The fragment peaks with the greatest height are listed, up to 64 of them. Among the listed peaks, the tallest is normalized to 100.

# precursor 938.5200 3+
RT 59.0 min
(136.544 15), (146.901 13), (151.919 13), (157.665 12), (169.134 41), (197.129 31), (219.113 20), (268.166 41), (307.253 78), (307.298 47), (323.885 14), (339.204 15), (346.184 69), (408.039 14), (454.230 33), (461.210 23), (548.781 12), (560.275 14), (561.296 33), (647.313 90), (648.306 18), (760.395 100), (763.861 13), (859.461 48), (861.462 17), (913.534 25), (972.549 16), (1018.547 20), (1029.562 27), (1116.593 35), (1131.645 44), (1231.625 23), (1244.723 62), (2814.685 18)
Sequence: AFIQTTKVELLPVAADSGLVLSVDGNR 0.99
Chemical formula: C125H209N33O40 | Explained intensity: 72% | Cleavages seen: 15 of 26 | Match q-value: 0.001 | Protein match: Putative vitellogenin-2 (V5GJN1) | Residues: 1410-1436 | Organism: Ixodes ricinus | Order not fixed by the main ion series: A1-F2, I3-T5, T6-E9, P12-A15, G25-R27
Peaks accounted for:
  169.134 internal PV-CO
  197.129 internal PV
  219.113 b2
  268.166 internal PVA
  339.204 internal PVAA
  346.184 y3
  454.230 internal PVAAD
  461.210 y4
  560.275 y5
  561.296 b5
  647.313 y6
  760.395 y7
  859.461 y8
  972.549 y9
  1018.547 b9
  1029.562 y10
  1116.593 y11
  1131.645 b10
  1231.625 y12
  1244.723 b11

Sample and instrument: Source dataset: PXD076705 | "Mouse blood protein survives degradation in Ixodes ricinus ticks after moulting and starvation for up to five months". Species: Ixodes ricinus. The study asks whether mouse blood proteins taken up by Ixodes ricinus larvae persist through moulting into nymphs and during later starvation, which is relevant to alpha-Gal sensitisation by ticks. Larvae were fed on mice and moulted into nymphs, and pooled nymphs were analysed at 0, 10 and 20 weeks of starvation. Unfed larvae served as the negative control. Experimental condition: material: whole tick protein extract (pooled ticks). Protease used: trypsin. Data were collected with HCD fragmentation on Q Exactive HF.